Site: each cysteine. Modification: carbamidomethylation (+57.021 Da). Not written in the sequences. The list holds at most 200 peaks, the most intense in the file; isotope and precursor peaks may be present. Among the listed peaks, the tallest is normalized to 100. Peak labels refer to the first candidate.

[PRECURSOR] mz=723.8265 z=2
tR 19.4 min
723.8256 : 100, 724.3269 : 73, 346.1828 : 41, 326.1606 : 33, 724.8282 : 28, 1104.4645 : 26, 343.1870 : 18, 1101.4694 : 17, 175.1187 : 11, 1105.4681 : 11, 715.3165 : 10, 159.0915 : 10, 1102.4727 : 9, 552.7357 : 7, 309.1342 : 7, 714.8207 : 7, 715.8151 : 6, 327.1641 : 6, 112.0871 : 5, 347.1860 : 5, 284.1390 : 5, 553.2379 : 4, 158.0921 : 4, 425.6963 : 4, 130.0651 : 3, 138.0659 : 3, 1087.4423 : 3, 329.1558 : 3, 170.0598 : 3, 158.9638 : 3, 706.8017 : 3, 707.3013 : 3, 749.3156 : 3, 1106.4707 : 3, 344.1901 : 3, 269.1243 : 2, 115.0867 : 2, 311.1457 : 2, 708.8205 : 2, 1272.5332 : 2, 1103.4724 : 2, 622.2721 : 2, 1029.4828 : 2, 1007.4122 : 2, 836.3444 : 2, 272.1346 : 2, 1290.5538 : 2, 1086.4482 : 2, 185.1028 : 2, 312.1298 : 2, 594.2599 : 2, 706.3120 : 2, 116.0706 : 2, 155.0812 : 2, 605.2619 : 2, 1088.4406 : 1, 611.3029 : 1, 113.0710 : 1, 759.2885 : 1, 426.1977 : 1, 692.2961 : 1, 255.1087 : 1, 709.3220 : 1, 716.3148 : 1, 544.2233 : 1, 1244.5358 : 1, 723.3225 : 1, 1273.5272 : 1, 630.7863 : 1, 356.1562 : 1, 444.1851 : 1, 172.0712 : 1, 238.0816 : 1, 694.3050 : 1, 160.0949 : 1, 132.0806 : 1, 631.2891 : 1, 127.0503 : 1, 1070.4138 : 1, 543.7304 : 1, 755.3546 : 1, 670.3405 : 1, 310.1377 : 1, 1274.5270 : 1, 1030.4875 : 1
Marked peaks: 723.8256 precursor(2+), 724.3269 precursor(2+) M+1, 346.1828 y3, 326.1606 b2-NH3, 724.8282 precursor(2+) M+2, 1104.4645 y12, 343.1870 b2, 1101.4694 b11, 175.1187 y1, 1105.4681 y12 M+1, 715.3165 precursor-NH3(2+), 159.0915 imm. W, 1102.4727 b11 M+1, 552.7357 y12(2+), 714.8207 precursor-H2O(2+), 715.8151 precursor-NH3(2+) M+1, 327.1641 b2-NH3 M+1, 112.0871 imm. R-NH3, 347.1860 y3 M+1, 553.2379 y12(2+) M+1, 158.0921 y1-NH3, 1087.4423 y12-NH3, 329.1558 y3-NH3, 749.3156 y8, 1106.4707 y12 M+2, 344.1901 b2 M+1, 269.1243 int. PGN, 1272.5332 b13, 1103.4724 b11 M+2, 622.2721 y13-NH3(2+), 1007.4122 y11, 836.3444 y9, 272.1346 y2-NH3, 1086.4482 y12-H2O, 155.0812 int. PG, 605.2619 y6, 1088.4406 y12-NH3 M+1, 611.3029 b5, 692.2961 y7, 716.3148 precursor-NH3(2+) M+2, 544.2233 y12-NH3(2+), 1244.5358 a13, 1273.5272 b13 M+1, 630.7863 y13(2+), 356.1562 int. PGNS, 444.1851 y4-NH3, 172.0712 int. GN, 160.0949 imm. W M+1, 631.2891 y13(2+) M+1, 543.7304 y12-H2O(2+), 755.3546 b7, 1274.5270 b13 M+2
Proposed peptides: {"WRPGNSGSGSDGNR": "99%"}
Mods: none; Elemental formula: C57H87N23O22; Error: -0.8 ppm; Specificity: one end was not made by the enzyme; Order not fixed by the main ion series: G4-N5, G9-D11, G12-N13

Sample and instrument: Sample origin: Mus musculus. Digested with trypsin. Measured on Q Exactive.